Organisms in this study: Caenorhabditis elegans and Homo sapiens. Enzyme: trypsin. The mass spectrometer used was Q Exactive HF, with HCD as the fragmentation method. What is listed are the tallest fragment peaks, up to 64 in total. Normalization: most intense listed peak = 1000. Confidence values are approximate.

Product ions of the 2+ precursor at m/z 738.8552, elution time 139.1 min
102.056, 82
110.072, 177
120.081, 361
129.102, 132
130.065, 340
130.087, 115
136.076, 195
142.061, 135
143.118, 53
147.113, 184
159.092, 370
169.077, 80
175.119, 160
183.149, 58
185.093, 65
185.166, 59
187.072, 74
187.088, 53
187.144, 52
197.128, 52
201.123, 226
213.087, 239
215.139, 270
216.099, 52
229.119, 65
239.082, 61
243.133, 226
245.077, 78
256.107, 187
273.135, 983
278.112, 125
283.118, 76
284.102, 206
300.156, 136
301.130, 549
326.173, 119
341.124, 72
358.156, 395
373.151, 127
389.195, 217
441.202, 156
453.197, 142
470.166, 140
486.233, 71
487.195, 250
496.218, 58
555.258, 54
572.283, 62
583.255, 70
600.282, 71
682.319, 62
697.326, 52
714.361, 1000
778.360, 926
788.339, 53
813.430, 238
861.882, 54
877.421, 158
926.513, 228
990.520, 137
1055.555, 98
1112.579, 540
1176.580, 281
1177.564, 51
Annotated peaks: {"102.056": "imm(E)", "159.092": "imm(W)", "175.119": "y1", "187.072": "internal GE", "197.128": "internal VP", "201.123": "internal ID-CO", "215.139": "internal EL-CO", "229.119": "internal ID", "243.133": "internal EL", "273.135": "a2", "283.118": "b2-H2O", "284.102": "b2-NH3", "300.156": "internal GEL", "301.130": "b2", "326.173": "internal PID", "341.124": "b3-NH3", "358.156": "b3", "373.151": "internal WGE", "389.195": "y3-CH4SO", "453.197": "y3", "470.166": "b4-NH3", "486.233": "internal WGEL", "487.195": "b4", "572.283": "a5", "583.255": "b5-NH3", "600.282": "b5", "682.319": "b6-NH3", "714.361": "y6-CH4SO", "778.360": "y6", "813.430": "y7-CH4SO", "877.421": "y7", "926.513": "y8-CH4SO", "990.520": "y8", "1055.555": "y9-CH4SO", "1112.579": "y10-CH4SO", "1176.580": "y10"}
Candidates:
1) NWGELVPIDM[+15.9949]MR, probability 0.50
2) NWGELVPIDMM[+15.9949]R, probability 0.45
Positional isomers that this scan does not fully resolve.
Taxon: Caenorhabditis elegans
Neutral mass: 1475.696 Da